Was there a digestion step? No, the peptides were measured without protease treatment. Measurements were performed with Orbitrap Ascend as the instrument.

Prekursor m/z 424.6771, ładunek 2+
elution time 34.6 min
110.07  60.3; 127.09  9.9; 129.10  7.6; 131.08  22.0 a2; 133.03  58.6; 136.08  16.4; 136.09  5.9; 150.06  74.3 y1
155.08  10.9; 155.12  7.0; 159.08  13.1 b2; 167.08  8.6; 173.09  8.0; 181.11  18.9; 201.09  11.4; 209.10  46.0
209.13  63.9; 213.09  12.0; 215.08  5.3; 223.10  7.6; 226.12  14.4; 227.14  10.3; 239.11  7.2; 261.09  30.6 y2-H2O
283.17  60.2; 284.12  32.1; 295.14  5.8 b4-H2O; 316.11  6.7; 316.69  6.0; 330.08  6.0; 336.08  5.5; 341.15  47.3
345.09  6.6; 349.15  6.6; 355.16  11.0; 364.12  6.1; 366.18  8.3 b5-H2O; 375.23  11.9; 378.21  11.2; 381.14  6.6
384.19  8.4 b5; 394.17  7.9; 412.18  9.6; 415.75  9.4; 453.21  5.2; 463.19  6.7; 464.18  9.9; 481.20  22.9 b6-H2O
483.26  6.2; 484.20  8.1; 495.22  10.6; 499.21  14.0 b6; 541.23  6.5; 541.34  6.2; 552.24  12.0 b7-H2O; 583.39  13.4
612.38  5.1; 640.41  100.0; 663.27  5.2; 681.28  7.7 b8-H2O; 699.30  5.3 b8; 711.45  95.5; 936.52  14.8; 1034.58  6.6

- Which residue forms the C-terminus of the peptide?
  That is methionine (M).

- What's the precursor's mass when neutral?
  Subtract 1.00728 from the m/z and multiply the result by 2: 847.340 Da.

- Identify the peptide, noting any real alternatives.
  SAGPADAEM (prob. 99%)

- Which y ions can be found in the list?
  y1.

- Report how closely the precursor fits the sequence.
  A theoretical m/z of 424.6764 puts the error at +1.7 ppm.